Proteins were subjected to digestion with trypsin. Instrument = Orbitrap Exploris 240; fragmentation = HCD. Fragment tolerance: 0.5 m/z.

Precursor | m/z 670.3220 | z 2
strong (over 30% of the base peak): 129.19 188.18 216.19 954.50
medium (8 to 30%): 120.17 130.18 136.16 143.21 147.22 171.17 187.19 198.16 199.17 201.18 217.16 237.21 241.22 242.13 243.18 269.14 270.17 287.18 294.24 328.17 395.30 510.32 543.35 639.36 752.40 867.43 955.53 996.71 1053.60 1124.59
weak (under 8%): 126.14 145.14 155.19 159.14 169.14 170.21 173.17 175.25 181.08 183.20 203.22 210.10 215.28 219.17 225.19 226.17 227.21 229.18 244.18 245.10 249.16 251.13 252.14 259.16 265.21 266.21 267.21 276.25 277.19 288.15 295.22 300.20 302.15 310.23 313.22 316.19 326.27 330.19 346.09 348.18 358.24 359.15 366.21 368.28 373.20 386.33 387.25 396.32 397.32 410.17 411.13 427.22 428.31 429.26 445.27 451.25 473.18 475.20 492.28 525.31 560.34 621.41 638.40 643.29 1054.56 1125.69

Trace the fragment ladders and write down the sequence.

Precursor m/z 670.3220, charge 2+, neutral mass 1338.629 Da.

y ladder, starting at 19.018 for water plus a proton, read from the C-terminus:
y1 147.22: +128.20 = K/Q
y2 294.24: +147.02 = F
y3 395.30: +101.06 = T
y4 510.32: +115.02 = D
y5 639.36: +129.04 = E
y6 752.40: +113.04 = L/I
y7 867.43: +115.03 = D
y8 954.50: +87.07 = S
y9 1053.60: +99.10 = V
y10 1124.59: +70.99 = A
Last y -> MH+ (whole peptide): 215.05 = a gap consistent with K/Q + S, or N + T

b ions in order from the N-terminus, measured from a proton (1.007):
b2 216.19: +215.18 = a gap consistent with K/Q + S, or N + T
b3 287.18: +70.99 = A
b4 386.33: +99.15 = V

These steps get as far as {215.18}AVSDLEDTF(K/Q), leaving the gaps open. L is written for L/I.

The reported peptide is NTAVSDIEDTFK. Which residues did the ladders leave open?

215.18: NT, 215.091 by calculation
Whole peptide: calculated 1338.630 Da, measured 1338.629.

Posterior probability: 99%
Peak annotations: 147.22 -> y_1, 294.24 -> y_2, 395.30 -> y_3, 510.32 -> y_4, 639.36 -> y_5, 752.40 -> y_6, 867.43 -> y_7, 954.50 -> y_8, 1053.60 -> y_9, 1124.59 -> y_10, 216.19 -> b_2, 287.18 -> b_3, 386.33 -> b_4, 129.19 -> y_1-H2O, 276.25 -> y_2-H2O, 277.19 -> y_2-NH3, 492.28 -> y_4-H2O, 621.41 -> y_5-H2O, 198.16 -> b_2-H2O, 269.14 -> b_3-H2O, 368.28 -> b_4-H2O, 188.18 -> a_2, 259.16 -> a_3, 358.24 -> a_4, 445.27 -> a_5, 560.34 -> a_6, 120.17 -> imm F, 396.32 -> y_3 13C, 955.53 -> y_8 13C, 1054.56 -> y_9 13C, 1125.69 -> y_10 13C